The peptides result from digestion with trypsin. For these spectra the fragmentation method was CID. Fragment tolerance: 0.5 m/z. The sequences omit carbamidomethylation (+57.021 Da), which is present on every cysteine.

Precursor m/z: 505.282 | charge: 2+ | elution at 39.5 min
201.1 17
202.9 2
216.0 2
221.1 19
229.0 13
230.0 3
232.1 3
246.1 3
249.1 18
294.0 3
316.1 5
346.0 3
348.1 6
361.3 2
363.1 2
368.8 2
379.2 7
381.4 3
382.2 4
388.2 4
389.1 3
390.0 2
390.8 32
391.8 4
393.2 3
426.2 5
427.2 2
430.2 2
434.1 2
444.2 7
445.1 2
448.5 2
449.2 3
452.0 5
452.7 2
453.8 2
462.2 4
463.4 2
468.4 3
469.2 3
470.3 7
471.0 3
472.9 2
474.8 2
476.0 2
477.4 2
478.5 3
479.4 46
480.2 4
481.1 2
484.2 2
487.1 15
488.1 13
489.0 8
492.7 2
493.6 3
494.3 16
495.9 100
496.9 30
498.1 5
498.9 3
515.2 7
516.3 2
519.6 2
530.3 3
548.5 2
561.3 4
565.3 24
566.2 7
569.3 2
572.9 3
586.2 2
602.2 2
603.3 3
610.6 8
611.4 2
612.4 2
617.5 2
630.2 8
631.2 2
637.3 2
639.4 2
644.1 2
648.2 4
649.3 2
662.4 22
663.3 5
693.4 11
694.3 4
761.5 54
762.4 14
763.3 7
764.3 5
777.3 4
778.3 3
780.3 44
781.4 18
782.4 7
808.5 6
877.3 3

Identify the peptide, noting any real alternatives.
- TFVTVTDVK, probability 98%

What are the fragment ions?
246.1 y2, 462.2 y4, 561.3 y5, 662.4 y6, 761.5 y7, 249.1 b2, 348.1 b3, 449.2 b4, 229.0 y2-17, 444.2 y4-18, 530.3 b5-18, 221.1 a2, 495.9 precursor-18^2, 445.1 y4-18 isotope, 663.3 y6 isotope, 762.4 y7 isotope

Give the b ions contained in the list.
b2, b3 and b4.

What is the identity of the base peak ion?
m/z 495.9 represents precursor-18^2, namely the whole peptide after loss of water.

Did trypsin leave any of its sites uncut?
None.

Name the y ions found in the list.
y2, y4, y5, y6 and y7.